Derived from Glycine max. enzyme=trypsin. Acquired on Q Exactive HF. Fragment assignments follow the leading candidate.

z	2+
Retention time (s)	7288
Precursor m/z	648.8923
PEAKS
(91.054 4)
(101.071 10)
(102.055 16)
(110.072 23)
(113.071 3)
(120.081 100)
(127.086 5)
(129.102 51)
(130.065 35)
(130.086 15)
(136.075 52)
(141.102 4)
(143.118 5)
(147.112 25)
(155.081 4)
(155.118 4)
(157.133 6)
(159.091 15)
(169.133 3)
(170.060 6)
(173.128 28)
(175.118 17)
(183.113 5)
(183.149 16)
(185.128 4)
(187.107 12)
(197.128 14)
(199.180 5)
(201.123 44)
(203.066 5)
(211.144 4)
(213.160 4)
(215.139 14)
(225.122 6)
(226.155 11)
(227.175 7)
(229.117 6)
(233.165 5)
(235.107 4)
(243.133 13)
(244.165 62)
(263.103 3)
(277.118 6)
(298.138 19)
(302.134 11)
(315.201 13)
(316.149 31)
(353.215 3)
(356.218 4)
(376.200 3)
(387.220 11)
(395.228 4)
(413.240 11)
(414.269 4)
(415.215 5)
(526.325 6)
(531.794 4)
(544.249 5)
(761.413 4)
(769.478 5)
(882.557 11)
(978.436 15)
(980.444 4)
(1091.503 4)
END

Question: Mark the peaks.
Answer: y2+ at 244.17 | y1-H2O+ at 129.10 | b2+ at 201.12 | b3+ at 316.15 | a2+ at 173.13 | y1+ at 147.11 | b3-H2O+ at 298.14 | E immonium at 102.06 | y1-NH3+ at 130.09 | a4+ at 387.22 | int SDV at 302.13 | y2-H2O+ at 226.16 | y8+ at 882.56 | int ELIG at 413.24 | b2-H2O+ at 183.11 | y7+ at 769.48 | b4+ at 415.22 | int LEL at 356.22 | y4+ at 414.27

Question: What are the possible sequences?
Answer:
  LSDVLELIGIPK [99%]